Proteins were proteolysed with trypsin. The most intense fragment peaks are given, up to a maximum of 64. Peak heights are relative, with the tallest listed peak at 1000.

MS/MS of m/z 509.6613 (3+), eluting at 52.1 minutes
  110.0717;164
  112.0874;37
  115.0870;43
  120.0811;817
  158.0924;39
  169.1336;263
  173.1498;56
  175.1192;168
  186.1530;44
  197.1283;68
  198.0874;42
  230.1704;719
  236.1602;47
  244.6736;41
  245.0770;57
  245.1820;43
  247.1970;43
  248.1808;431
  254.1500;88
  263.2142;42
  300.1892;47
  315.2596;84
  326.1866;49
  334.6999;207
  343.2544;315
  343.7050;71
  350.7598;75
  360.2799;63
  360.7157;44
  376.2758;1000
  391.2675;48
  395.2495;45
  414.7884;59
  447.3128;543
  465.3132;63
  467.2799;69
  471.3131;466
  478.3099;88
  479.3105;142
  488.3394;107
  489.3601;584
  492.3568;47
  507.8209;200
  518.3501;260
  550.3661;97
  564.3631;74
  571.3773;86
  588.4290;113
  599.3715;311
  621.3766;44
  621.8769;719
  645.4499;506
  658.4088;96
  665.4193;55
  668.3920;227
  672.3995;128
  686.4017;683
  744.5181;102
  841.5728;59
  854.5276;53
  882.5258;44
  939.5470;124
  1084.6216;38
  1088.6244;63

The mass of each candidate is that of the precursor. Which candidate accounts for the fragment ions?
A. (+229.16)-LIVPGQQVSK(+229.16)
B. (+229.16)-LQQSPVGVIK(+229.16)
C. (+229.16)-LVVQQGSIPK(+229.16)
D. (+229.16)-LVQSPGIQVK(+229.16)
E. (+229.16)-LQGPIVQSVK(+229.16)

Answer: B, (+229.16)-LQQSPVGVIK(+229.16). The b and y ion matches total 2 for A, 13 for B, 3 for C, 2 for D and 4 for E.

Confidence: 99%
Fragment annotation: 169.13 internal PV-CO; 197.13 internal PV; 230.17 cleaved tag; 245.18 y2^2+; 254.15 internal PVG; 315.26 a1; 343.25 b1; 376.28 y1; 471.31 b2; 489.36 y2; 571.38 a3; 588.43 y3; 599.37 b3; 645.45 y4; 658.41 a4; 668.39 b4-H2O; 686.40 b4; 744.52 y5; 841.57 y6; 854.53 a6; 882.53 b6; 939.55 b7